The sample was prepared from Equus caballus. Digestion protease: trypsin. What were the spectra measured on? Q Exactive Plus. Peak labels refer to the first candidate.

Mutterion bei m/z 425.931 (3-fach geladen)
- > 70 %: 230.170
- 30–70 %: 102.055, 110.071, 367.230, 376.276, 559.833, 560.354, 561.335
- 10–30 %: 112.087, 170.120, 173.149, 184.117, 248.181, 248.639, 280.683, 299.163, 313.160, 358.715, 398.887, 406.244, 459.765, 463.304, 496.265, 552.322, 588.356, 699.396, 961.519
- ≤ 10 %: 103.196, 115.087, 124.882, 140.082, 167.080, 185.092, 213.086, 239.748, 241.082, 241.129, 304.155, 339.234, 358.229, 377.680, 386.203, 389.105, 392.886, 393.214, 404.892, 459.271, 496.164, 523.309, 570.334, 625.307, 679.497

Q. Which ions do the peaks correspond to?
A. 376.276 y1 +K[TMT6plex], 463.304 y2 +S, 560.354 y3 +P, 280.683 y3^2+, 358.229 b1 +[TMT6plex]-Q, 459.271 b2 +T, 358.715 b4^2+ +TR, 699.396 b4-NH3, 112.087 imm. R-NH3, 230.170 intact tag

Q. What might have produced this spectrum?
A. [TMT6plex]-QTTRPSK[TMT6plex], almost certain, 98%